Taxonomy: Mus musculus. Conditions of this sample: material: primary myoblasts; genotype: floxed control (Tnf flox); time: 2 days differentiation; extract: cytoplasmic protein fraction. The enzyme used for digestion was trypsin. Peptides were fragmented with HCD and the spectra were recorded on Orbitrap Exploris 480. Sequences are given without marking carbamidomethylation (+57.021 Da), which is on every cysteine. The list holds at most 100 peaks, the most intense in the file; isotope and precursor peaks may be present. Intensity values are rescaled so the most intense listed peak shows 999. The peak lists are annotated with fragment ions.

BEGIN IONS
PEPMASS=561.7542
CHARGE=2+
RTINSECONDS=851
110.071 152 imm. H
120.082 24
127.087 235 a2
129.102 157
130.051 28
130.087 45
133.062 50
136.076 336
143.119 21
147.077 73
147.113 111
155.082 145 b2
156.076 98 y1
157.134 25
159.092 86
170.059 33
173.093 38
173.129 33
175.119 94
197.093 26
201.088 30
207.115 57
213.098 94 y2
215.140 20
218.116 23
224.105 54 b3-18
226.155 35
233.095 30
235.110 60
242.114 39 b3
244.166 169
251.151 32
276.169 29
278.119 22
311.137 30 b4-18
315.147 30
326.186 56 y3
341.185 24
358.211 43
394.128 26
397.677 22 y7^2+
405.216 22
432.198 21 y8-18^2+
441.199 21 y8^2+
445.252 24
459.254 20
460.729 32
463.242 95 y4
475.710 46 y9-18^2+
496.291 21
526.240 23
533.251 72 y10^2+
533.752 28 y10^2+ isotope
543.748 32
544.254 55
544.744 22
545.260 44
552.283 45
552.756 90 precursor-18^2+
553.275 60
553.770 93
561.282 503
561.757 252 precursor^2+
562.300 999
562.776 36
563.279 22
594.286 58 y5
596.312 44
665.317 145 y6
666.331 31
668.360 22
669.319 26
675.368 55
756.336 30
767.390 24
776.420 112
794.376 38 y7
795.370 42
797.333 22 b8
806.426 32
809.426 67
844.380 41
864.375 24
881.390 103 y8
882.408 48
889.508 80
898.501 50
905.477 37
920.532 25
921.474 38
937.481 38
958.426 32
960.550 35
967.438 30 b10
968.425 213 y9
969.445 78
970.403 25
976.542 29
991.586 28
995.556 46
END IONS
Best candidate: GPSSEAMHLGH
Reliability: 0.99
Modifications: none; Elemental formula: C46H71N15O16S; Calculated monoisotopic mass: 1121.4924 Da; Matched intensity: 30%; Cleavages seen: 10 of 10; Species: Mus musculus; Precursor neutral mass: 1121.494 Da; Residues whose order the peaks leave open: none